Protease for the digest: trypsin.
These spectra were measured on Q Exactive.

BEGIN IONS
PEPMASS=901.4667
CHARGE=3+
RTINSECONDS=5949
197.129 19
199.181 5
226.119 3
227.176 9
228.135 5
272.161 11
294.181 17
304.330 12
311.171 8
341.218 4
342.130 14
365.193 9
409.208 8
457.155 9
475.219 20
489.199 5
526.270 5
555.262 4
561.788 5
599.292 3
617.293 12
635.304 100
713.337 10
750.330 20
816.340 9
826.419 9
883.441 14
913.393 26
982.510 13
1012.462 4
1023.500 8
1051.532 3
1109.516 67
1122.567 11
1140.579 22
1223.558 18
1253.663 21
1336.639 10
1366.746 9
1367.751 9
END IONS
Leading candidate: LNHFSNLGVSALLLNPVYDPEDFK (99%)
Molecular formula: C125H188N30O37; Monoisotopic mass: 2701.3752 Da; Precursor mass error: +1.1 ppm; Matched intensity: 94%; Bonds covered: 18 of 23; Measured neutral mass: 2701.378 Da
Peak annotations: 635.304 is y5; 1109.516 is y9; 913.393 is y7; 1140.579 is b11; 1253.663 is b12; 750.330 is y6; 475.219 is internal-PVYD; 197.129 is internal-PV; 1223.558 is y10; 294.181 is y2; 342.130 is internal-DPE; 883.441 is b8; 982.510 is b9; 617.293 is y5-H2O; 1122.567 is b11-H2O; 272.161 is internal-SAL; 1336.639 is y11; 713.337 is b6; 227.176 is internal-LL; 826.419 is b7; 1367.751 is b13 M+1; 365.193 is b3; 1366.746 is b13; 457.155 is internal-DPED; 409.208 is y3; 311.171 is internal-NPV; 228.135 is b2; 199.181 is internal-LL-CO; 526.270 is b10-H2O++; 489.199 is internal-PEDF; 561.788 is b11-H2O++; 341.218 is internal-LLN; 1012.462 is y8; 555.262 is y9++; 1051.532 is b10-H2O; 599.292 is b5